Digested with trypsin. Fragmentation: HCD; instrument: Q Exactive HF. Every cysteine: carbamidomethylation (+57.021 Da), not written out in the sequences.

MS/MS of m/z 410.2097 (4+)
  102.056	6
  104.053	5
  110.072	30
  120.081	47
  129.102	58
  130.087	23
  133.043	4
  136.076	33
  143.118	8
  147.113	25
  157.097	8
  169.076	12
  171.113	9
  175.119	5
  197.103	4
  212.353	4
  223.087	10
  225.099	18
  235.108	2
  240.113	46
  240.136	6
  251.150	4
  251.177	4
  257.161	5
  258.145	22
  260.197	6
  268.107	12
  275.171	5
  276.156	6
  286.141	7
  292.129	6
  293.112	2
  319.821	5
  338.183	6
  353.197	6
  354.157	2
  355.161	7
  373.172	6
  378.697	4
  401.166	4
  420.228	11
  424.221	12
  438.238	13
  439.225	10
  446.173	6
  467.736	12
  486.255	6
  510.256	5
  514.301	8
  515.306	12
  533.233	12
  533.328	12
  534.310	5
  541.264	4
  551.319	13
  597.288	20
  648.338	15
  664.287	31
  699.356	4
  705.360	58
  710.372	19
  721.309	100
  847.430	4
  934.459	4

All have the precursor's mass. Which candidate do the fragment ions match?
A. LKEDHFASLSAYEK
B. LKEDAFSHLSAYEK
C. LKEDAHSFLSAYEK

B, which is LKEDAFSHLSAYEK. Ion matches (b and y): 7 for A, 12 for B and 8 for C.

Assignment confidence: 99%
Fragment ions:
ion	m/z
immonium E	102.056
immonium H	110.072
immonium F	120.081
y1-18	129.102
y1-17	130.087
immonium Y	136.076
y1	147.113
y2-18	258.145
y2	276.156
int(SHL)	338.183
int(KED-18)	355.161
int(KED)	373.172
y7(2+)	424.221
y3	439.225
y8(2+)	467.736
b4	486.255
y4	510.256
y9(2+)	541.264
y5	597.288
y6	710.372
y7	847.430
y8	934.459
Likely also present: LGDICLK/2 at m/z 409.73, with b2 171.113, y2 260.197, b3 286.141, y3 420.228, y5 648.338, y6 705.360